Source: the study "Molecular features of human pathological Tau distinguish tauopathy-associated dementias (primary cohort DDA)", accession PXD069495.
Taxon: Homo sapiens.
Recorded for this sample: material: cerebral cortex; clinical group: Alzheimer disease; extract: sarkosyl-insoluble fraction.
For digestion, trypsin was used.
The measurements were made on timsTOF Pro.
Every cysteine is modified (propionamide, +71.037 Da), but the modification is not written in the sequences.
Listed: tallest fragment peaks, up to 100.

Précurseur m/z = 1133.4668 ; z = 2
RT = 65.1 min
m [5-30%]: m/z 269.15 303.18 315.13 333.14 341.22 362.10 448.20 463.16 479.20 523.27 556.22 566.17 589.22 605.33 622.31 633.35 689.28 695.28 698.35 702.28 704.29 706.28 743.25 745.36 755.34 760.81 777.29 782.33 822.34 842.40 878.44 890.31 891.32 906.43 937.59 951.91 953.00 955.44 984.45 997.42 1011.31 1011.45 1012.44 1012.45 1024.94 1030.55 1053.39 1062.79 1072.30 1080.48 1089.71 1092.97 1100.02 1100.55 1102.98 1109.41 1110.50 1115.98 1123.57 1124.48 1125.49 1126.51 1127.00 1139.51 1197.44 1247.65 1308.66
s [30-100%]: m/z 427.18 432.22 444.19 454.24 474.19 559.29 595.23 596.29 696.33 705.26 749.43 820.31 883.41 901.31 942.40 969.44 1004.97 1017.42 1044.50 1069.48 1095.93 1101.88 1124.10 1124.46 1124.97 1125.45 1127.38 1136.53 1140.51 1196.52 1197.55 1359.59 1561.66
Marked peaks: y2 = 303.18, y3 = 432.22, y5 = 696.33, y7 = 1011.45, y8 = 1139.51, y9 = 1196.52, y10 = 1359.59, y12 = 1561.66, y16 2+ = 1017.42, b4 = 463.16, b6 = 705.26, b8-NH3 = 890.31, b10-H2O = 1109.41, p-H2O 2+ = 1124.46, GQE internal = 315.13, MN[Deamidated]D internal = 362.10, QEW internal = 444.19, y7 M+1 = 1012.45, p-H2O 2+ M+1 = 1124.97
Candidate: TMN[Deamidated]DLEDSYGQEWTYEQR
Conf.: 0.95
Formula: C96H136N24O38S
Monoisotopic mass: 2264.9168 Da
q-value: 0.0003
From protein: Sodium/potassium-transporting ATPase subunit alpha-2 (ATP1A2, P50993)
Position in protein: 891-908
Taxon: Homo sapiens
Measured neutral mass: 2264.919 Da
Order taken from the database: T1-M2, N3-D4, L5-E6, D7-S8, E12-W13, T14-Y15, Q17-R18